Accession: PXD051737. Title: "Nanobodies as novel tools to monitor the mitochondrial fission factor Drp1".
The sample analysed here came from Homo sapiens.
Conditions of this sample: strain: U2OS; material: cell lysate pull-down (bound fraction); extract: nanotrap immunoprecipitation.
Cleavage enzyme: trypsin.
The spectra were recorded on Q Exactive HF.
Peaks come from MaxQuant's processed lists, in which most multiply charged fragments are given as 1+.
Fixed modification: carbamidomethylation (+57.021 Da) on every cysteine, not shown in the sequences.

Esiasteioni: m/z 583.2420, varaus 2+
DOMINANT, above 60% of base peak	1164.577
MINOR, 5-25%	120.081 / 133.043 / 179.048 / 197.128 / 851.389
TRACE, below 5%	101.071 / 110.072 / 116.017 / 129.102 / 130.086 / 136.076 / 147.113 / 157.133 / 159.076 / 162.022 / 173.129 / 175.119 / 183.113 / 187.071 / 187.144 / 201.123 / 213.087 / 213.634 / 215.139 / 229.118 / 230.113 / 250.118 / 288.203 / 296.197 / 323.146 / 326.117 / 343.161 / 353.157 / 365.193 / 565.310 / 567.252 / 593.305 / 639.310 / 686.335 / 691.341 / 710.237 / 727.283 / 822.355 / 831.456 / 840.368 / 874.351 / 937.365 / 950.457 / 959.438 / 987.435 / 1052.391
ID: LDNLHSCFC [very high]
PTMs: only the fixed ones
Precursor error: +0.2 ppm
Share of listed intensity explained: 29%
Bonds covered: 7 of 8
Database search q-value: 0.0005
Protein match: Aspartyl aminopeptidase (DNPEP, Q9ULA0)
Organism: Homo sapiens
Neutral mass: 1164.469 Da
Stretches of unproven order: S6-C7
Ions assigned: 110.072 (imm(H)), 120.081 (imm(F)), 133.043 (imm(C(cam))), 179.048 (y1), 201.123 (a2), 229.118 (b2), 326.117 (y2), 343.161 (b3), 365.193 (int(NLH)), 565.310 (a5), 593.305 (b5), 710.237 (y5), 822.355 (b7-H2O), 840.368 (b7), 937.365 (y7), 959.438 (a8), 987.435 (b8), 1052.391 (y8)